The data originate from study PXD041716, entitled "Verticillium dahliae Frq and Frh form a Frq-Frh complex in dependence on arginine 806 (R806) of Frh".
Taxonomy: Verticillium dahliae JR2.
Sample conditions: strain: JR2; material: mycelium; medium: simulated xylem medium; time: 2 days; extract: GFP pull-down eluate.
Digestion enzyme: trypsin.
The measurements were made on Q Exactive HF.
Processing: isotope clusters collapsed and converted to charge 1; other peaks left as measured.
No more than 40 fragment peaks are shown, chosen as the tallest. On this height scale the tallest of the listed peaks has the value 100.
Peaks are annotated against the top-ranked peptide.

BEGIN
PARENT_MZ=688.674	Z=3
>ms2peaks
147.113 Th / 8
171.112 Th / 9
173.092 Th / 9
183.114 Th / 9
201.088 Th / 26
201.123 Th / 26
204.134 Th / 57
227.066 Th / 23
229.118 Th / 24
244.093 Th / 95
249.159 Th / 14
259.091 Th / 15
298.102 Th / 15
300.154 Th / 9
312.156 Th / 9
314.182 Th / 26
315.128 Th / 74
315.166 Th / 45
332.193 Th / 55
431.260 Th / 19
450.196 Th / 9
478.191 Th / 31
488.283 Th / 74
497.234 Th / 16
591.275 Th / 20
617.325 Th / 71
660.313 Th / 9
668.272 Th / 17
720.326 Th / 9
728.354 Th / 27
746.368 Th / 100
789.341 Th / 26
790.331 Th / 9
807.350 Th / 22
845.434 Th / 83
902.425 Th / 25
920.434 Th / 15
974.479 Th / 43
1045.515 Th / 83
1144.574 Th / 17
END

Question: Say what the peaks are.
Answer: y7 746.37; b2 244.09; y8 845.43; y10 1045.52; b3 315.13; y5 488.28; y6 617.33; y2 204.13; y3 332.19; y3-NH3 315.17; y9 974.48; b4 478.19; y7-H2O 728.35; int. AE 201.09; y3-H2O 314.18; b7-H2O 789.34; int. SL 201.12; b8-H2O 902.43; int. EV 229.12; b2-NH3 227.07; b7 807.35; b5 591.28; y4 431.26; y11 1144.57; b8 920.43; int. EE 259.09; b3-NH3 298.10; int. VA 171.11; a4 450.20; int. AE-CO 173.09; b7-NH3 790.33; int. SL-H2O 183.11; int. VAE 300.15; b6 720.33; y1 147.11

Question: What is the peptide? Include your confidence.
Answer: DQAYIESLVAEVEEGVQGK [secure]

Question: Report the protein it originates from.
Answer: MoaB/Mog domain-containing protein (BJF96_g3513, A0AA44WNZ8), residues 255 to 273 (not unique: other genes encoding it, 1).